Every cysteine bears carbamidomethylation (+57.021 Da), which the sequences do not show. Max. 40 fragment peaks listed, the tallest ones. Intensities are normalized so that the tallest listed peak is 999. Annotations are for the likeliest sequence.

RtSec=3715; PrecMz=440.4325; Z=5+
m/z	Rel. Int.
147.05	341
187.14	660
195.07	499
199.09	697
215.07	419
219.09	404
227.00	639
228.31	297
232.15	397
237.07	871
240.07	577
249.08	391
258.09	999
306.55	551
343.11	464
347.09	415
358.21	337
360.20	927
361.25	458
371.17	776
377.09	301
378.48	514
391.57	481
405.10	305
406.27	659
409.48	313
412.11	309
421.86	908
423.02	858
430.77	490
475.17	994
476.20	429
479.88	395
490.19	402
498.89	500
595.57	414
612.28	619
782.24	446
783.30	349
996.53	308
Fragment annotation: {"360.20": "y3", "475.17": "y4", "612.28": "y5", "782.24": "y7", "996.53": "y9", "595.57": "y11 2+", "430.77": "y12 3+", "479.88": "y13 3+", "147.05": "y1 or a2", "476.20": "y4 M+1"}
Sequence: SSTIFPEFVGHTIAVHDGRK (99%)
Theoretical neutral mass: 2197.1280 Da
Share of listed intensity explained: 25%
Cleavages seen: 8 of 19
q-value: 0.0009
From protein: Small ribosomal subunit protein uS19 (rpsS, D6GQ68)
Species: Filifactor alocis
Observed mass: 2197.126 Da
Order not fixed by the main ion series: S1-E7, G10-H11, T12-I13, A14-V15, G18-K20

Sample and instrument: This one is from Filifactor alocis. Sample details: material: cells; medium: fastidious anaerobe agar; time: 3 days; extract: tryptic digest (PreOmics iST). For digestion, trypsin was used. Recorded with HCD fragmentation (instrument: Orbitrap Fusion). MS2 resolution: low (0.5 m/z tolerance).